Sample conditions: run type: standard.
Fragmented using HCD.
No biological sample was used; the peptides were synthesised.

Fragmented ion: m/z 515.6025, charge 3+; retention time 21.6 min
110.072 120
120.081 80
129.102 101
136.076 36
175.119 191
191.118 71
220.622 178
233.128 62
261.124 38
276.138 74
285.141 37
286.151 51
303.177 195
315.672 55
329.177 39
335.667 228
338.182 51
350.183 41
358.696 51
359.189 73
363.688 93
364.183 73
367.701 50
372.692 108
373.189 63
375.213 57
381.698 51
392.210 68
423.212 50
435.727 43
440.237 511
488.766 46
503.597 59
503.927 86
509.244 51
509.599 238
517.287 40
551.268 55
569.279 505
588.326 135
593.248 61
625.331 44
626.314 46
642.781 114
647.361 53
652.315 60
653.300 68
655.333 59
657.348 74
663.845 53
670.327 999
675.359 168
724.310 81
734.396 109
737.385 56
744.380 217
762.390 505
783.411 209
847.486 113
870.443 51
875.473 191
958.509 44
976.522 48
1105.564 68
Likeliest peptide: AFRVNSSLTEHQR - 0.99
Mods: none
Error: +0.1 ppm
Explained intensity: 83%
Bonds covered: 11 of 12
Order taken from the database: V4-N5
Fragment ions: 110.072 = Imm-H; 120.081 = Imm-F; 175.119 = y1; 191.118 = a2; 220.622 = y3(2+); 276.138 = y4-18(2+); 285.141 = y4(2+); 286.151 = y2-17; 303.177 = y2; 329.177 = b6-18(2+); 335.667 = y5(2+); 338.182 = b6(2+); 372.692 = b7-18(2+); 373.189 = b7-17(2+); 375.213 = b3; 381.698 = b7(2+); 392.210 = y6(2+); 423.212 = y3-17; 435.727 = y7(2+); 440.237 = y3; 488.766 = b9(2+); 509.599 = parent-18(3+); 517.287 = internal FRVN; 551.268 = y4-18; 569.279 = y4; 588.326 = b5; 647.361 = a6; 652.315 = y5-18; 653.300 = y5-17; 655.333 = y11-17(2+); 657.348 = b6-18; 663.845 = y11(2+); 670.327 = y5; 675.359 = b6; 734.396 = a7; 737.385 = y12(2+); 744.380 = b7-18; 762.390 = b7; 783.411 = y6; 870.443 = y7; 875.473 = b8; 958.509 = b9-18; 976.522 = b9; 1105.564 = b10